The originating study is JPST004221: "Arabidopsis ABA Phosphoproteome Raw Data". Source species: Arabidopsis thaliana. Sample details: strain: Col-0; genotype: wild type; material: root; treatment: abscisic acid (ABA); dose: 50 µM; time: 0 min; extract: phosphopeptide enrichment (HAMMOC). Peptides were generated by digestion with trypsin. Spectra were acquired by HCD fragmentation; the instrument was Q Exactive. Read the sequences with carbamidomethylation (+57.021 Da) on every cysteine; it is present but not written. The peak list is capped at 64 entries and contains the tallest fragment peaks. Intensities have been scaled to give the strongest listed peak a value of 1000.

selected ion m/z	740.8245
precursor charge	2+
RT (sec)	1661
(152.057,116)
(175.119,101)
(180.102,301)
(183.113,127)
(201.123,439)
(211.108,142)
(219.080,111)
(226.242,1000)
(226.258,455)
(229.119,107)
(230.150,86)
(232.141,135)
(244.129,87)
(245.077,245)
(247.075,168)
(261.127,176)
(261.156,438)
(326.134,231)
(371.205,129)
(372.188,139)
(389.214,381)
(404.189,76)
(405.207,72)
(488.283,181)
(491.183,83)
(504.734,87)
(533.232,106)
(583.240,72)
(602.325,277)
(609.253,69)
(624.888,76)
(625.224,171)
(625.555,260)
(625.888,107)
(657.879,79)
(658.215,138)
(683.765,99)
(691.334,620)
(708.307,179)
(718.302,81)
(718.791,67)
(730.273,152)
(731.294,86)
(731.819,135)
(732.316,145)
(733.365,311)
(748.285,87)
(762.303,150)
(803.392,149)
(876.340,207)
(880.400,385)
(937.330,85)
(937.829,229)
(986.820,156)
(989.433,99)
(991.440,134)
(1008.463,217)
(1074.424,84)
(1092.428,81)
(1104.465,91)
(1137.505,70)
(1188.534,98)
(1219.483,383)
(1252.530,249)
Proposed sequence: EVDEQM(+15.99)MNVQNK [firm]
PTMs: oxidation on M6 | Molecular formula: C58H97N17O24S2 | Monoisotopic mass: 1479.6334 Da | Cleavages seen: 9 of 11 | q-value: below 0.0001 | Observed mass: 1479.634 Da
Annotated peaks: a2 at 201.12, b2-H2O at 211.11, b2 at 229.12, y2-NH3 at 244.13, y2 at 261.16, b3-H2O at 326.13, y3-H2O at 371.21, y3-NH3 at 372.19, y3 at 389.21, y4 at 488.28, y8^2+ at 504.73, b5-H2O at 583.24, y5 at 602.33, b6-H2O at 730.27, parent-H2O^2+ at 731.82, parent-NH3^2+ at 732.32, y6 at 733.37, b6 at 748.29, y7 at 880.40, y8-NH3 at 991.44, y8 at 1008.46, b9-H2O at 1074.42, b9 at 1092.43, y9 at 1137.51, y10-CH4SO at 1188.53, y10 at 1252.53